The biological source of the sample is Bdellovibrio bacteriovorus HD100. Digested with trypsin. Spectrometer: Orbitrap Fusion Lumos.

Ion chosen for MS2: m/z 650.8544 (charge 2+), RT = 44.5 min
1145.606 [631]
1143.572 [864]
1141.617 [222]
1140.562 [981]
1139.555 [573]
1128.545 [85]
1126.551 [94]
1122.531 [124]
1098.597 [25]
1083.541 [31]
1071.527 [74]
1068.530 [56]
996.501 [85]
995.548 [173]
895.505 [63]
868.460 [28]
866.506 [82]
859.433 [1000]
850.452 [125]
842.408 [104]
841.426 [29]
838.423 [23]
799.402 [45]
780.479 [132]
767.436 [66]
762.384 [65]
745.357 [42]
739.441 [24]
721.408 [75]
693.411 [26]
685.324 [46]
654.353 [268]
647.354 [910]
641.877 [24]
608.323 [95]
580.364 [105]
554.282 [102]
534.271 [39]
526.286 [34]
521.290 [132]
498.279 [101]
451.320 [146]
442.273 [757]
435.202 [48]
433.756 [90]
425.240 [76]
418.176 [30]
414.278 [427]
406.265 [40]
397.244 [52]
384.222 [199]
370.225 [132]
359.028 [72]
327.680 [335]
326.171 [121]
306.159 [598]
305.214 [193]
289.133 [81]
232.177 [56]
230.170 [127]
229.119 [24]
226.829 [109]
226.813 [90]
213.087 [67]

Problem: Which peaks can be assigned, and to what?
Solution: y7 (859.433), y5 (647.354), b1 (442.273), y2 (306.159), a1 (414.278), b3 (654.353), b4++ (384.222), tag ion (305.214), b6 (995.548), internal PDI (326.171), y7-NH3 (842.408), internal PDIVE (554.282), b6++ (498.279), b5++ (433.756), b5 (866.506), y2-NH3 (289.133), internal PDIV (425.240), internal PD (213.087), b4 (767.436), y6 (762.384), y3 (435.202), internal PDIVEM (685.324), y6-NH3 (745.357), y4 (534.271), y3-NH3 (418.176), y7-H2O (841.426), a4 (739.441), internal DI (229.119)

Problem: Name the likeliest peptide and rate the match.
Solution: (+304.21)-HPDIVEMR
Certainty: near certain, 99%